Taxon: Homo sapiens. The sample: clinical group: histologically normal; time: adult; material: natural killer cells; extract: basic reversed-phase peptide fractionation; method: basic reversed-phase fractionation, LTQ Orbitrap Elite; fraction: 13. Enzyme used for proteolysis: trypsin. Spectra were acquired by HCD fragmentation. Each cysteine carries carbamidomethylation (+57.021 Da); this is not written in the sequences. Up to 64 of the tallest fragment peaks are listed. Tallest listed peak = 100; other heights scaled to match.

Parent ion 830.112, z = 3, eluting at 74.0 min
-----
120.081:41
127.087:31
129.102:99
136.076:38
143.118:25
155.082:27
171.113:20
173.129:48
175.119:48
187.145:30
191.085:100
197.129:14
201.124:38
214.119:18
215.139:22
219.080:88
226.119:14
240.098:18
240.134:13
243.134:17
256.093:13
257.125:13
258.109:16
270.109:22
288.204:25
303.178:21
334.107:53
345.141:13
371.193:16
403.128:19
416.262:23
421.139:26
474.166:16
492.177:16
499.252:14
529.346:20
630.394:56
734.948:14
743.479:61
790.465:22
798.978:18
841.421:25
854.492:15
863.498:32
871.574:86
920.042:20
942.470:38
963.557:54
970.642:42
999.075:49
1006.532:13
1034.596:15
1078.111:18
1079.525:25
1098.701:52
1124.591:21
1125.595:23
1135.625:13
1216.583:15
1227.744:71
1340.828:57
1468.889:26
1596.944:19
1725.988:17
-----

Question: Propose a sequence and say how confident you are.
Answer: M(ox)ADSAASLEQQLEQVKLTLLQR
Conf.: 0.99

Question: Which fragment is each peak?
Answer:
155.082: b2-CH4SO
173.129: SL-CO internal
175.119: y1
187.145: LT-CO internal
191.085: a2
197.129: LT-H2O internal
201.124: SL internal
215.139: LT internal
219.080: b2
240.098: EQ-H2O internal
243.134: LE internal
257.125: QQ internal
258.109: EQ internal
270.109: b3-CH4SO
303.178: y2
334.107: b3
345.141: ADSA internal
371.193: LEQ internal
403.128: b4-H2O
416.262: y3
421.139: b4
474.166: b5-H2O
492.177: b5
499.252: LEQQ internal
529.346: y4
630.394: y5
734.948: y12^2
743.479: y6
790.465: y13-NH3^2
798.978: y13^2
854.492: y14-H2O^2
863.498: y14^2
871.574: y7
920.042: y15^2
963.557: y16^2
970.642: y8
999.075: y17^2
1034.596: y18^2
1078.111: y19^2
1098.701: y9
1135.625: y20^2
1227.744: y10
1340.828: y11
1468.889: y12
1596.944: y13
1725.988: y14

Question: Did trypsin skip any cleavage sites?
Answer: 1 in total, after K16.

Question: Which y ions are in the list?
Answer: y1, y2, y3, y4, y5, y6, y7, y8, y9, y10, y11, y12, y13, y14, y15, y16, y17, y18, y19 and y20.